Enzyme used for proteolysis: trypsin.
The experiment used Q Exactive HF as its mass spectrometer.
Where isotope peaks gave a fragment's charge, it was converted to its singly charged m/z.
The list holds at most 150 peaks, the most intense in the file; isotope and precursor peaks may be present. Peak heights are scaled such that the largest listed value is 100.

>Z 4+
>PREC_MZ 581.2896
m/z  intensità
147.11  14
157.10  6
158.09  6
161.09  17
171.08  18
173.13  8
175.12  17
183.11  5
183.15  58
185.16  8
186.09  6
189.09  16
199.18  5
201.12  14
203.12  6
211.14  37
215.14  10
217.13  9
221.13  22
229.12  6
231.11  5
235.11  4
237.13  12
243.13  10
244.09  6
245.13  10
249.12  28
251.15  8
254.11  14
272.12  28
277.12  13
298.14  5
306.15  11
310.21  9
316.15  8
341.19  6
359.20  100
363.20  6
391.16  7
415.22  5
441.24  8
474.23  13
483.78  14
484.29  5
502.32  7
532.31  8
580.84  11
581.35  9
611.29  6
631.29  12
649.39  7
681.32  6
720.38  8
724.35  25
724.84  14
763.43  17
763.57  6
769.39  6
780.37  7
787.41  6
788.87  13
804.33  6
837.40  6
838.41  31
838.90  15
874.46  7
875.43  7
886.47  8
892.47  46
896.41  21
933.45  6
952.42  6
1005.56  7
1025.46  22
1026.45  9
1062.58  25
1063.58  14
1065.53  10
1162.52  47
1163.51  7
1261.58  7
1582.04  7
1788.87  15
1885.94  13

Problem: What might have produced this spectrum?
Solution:
  TSTFPIVESVVHEGDLHDPSR [99%]

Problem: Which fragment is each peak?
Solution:
  359.20 y3
  183.15 int. PI-CO
  1162.52 y10
  211.14 int. PI
  838.41 y15^2
  249.12 int. TF
  272.12 b3-H2O
  724.35 y13^2
  1025.46 y9
  221.13 int. TF-CO
  896.41 y8
  171.08 b2-H2O
  175.12 y1
  161.09 a2
  189.09 b2
  838.90 y15^2 13C
  1788.87 y16
  201.12 int. VE-CO
  474.23 y4
  1885.94 y17
  788.87 y14^2
  237.13 int. VH
  631.29 y11^2
  306.15 y5^2
  245.13 int. FP
  217.13 int. FP-CO
  310.21 int. PIV
  251.15 int. LH
  316.15 int. VES
  1261.58 y11
  780.37 y14-NH3^2
  229.12 int. VE
  611.29 y5
  158.09 y1-NH3
  341.19 y3-H2O
  231.11 int. TF-H2O
  298.14 int. VES-H2O

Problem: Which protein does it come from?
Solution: Protein AHNAK2 (AHNAK2, Q8IVF2), residues 4662 to 4682.